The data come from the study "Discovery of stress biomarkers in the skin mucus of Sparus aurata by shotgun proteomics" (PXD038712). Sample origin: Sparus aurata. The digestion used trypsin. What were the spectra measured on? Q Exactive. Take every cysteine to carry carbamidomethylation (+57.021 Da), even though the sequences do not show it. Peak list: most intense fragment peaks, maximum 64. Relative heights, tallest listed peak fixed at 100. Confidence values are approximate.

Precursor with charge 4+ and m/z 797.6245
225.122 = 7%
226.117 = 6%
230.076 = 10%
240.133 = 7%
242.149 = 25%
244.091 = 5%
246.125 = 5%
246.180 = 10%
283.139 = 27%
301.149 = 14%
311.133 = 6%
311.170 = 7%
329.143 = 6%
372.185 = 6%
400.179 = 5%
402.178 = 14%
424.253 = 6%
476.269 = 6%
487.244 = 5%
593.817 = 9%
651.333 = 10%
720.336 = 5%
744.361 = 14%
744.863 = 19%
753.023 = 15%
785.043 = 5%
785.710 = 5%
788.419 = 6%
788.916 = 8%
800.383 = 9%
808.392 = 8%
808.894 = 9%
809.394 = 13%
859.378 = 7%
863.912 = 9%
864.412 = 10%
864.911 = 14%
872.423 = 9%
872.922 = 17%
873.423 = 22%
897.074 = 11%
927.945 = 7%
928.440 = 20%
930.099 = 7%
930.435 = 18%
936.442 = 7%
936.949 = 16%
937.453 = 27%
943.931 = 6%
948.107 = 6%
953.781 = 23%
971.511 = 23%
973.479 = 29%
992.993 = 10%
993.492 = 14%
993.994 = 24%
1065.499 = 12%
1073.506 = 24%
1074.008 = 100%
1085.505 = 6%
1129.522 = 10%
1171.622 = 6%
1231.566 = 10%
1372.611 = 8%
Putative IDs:
1. GDGVAVEELREEEGTEKQEEPGVEDTEVK - 90%
Modifications: none; Share of listed intensity explained: 26%; Cleavages seen: 10 of 28; Precursor neutral mass: 3186.469 Da; Residues the ladder does not order: G1-G3, E7-E16, K17-Q18, P21-V23, E24-D25, T26-E27, V28-K29
Assignments:
b3: 230.08
y2: 246.18
a4: 301.15
b4-18: 311.13
b4: 329.14
a5: 372.19
b5: 400.18
y4: 476.27
y9(2+): 487.24
y6: 720.34
y13(2+): 744.36
y13(2+) 13C: 744.86
y23(3+): 897.07
y24(3+): 930.10
y24(3+) 13C: 930.44
y17-17(2+): 943.93
y25(3+): 953.78
y9: 973.48
y11: 1231.57